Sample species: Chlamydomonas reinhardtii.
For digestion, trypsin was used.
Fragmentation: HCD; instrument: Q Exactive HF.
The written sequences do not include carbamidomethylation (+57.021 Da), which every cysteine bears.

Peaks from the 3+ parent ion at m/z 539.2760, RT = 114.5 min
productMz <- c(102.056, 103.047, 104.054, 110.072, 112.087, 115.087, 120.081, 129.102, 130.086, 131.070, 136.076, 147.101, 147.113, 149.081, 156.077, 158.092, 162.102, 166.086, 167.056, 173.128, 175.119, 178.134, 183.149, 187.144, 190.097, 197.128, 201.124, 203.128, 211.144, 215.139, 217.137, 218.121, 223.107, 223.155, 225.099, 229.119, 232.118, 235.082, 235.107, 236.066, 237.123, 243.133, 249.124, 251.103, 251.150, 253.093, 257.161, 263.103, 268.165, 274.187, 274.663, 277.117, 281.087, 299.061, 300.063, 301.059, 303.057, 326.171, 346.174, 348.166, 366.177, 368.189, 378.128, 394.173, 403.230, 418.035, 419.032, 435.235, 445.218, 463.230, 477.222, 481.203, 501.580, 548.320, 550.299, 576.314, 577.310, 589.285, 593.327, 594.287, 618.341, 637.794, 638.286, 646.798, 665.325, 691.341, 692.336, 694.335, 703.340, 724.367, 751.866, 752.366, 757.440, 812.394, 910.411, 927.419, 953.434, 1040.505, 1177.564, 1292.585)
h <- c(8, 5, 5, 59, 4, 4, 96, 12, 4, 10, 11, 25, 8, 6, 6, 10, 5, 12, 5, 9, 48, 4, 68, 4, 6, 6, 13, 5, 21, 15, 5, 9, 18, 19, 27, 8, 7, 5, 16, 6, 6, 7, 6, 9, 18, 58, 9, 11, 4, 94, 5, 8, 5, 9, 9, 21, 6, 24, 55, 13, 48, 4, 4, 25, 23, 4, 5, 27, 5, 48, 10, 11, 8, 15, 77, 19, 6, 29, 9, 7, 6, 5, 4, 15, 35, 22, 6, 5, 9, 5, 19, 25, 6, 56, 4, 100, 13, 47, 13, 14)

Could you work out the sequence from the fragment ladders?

The neutral mass is 1614.806 Da for the 3+ precursor at m/z 539.2760.

y ladder from the C-terminus, baseline water + proton = 19.018:
y1 175.119: +156.101 = R
y2 274.187: +99.068 = V
y3 403.230: +129.043 = E
y4 550.299: +147.069 = F
y5 665.325: +115.026 = D
y6 812.394: +147.069 = F
y7 927.419: +115.025 = D
y8 1040.505: +113.086 = L/I
y9 1177.564: +137.059 = H
y10 1292.585: +115.021 = D
Mass difference, last y ion to MH+: 323.23 = a gap that this step does not resolve

b series, reading in from the N-terminus, initial value a proton (1.007):
b2 211.144: +210.137 = a gap that fits L/I + P (order open)
b ion 576.314: +365.170 = a gap that this step does not resolve

Given the precursor mass, the b ion at 211.144 and the y ion at 1292.585 break bonds that are 113.09 apart: L/I

These steps get as far as <210.137>LDHLDFDFEVR, leaving the gaps open. Each L may be isoleucine.

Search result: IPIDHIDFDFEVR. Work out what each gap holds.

- IP: calculated 210.137, observed 210.137
Calculated mass 1614.804 Da; observed 1614.806 Da.

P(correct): 99%
Ion assignments: {"immonium E": 102.056, "immonium H": 110.072, "immonium R-NH3": 112.087, "immonium F": 120.081, "y1-NH3": 158.092, "y1": 175.119, "a2": 183.149, "internal ID-CO": 201.124, "b2": 211.144, "internal HI-CO": 223.155, "internal DH-CO": 225.099, "internal ID": 229.119, "internal DF-CO": 235.107, "internal FE-CO": 249.124, "internal HI": 251.150, "internal DH": 253.093, "y2-NH3": 257.161, "internal DF": 263.103, "y2": 274.187, "internal FE": 277.117, "internal PID": 326.171, "internal IDH": 366.177, "internal DFD": 378.128, "y3": 403.230, "internal PIDH": 463.230, "internal DHID": 481.203, "y12^3": 501.580, "a5": 548.320, "y4": 550.299, "b5": 576.314, "y9^2": 589.285, "y10-H2O^2": 637.794, "y10-NH3^2": 638.286, "y10^2": 646.798, "y5": 665.325, "internal PIDHID": 691.341, "y11-H2O^2": 694.335, "y11^2": 703.340, "y12^2": 751.866, "y12^2 13C": 752.366, "y6": 812.394, "y7": 927.419, "y8": 1040.505, "y9": 1177.564, "y10": 1292.585}